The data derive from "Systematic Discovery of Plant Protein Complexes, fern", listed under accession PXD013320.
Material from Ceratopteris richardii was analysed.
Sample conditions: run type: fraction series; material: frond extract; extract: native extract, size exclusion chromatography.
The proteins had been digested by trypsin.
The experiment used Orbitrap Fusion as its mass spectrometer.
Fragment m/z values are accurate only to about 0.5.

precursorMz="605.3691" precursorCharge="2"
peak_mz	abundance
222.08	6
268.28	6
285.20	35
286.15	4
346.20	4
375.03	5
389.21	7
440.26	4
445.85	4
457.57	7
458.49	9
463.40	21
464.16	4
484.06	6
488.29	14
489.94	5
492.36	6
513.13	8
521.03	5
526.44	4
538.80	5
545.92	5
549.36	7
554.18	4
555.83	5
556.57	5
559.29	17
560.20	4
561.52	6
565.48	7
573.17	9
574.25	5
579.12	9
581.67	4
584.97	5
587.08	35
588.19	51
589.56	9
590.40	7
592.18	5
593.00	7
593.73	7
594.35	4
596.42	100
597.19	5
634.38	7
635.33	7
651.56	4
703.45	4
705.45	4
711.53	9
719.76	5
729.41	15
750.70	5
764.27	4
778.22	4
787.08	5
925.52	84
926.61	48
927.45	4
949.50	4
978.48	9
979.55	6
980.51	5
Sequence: QGVPVGLAVTLR
Match probability: 0.99
Other possibilities: nothing close
Chemical formula: C54H96N16O15
Monoisotopic mass: 1208.7241 Da
Explained intensity: 49%
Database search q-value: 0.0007
Protein match: Large ribosomal subunit protein uL5c (KP509_16G001900, A0A8T2SZ40)
Protein positions: 145-156
Protein's organism: Ceratopteris richardii
Order not shown by the fragments: Q1-V3, P4-V5, G6-L7, T10-R12
Labelled peaks: y3+ 389.21, y4+ 488.29, y5+ 559.29, y7+ 729.41, y9+ 925.52, y9++ 463.40, b3+ 285.20, b7-NH3+ 634.38, b8-NH3+ 705.45, precursor-H2O++ 596.42, y5+ iso1 560.20, y9+ iso1 926.61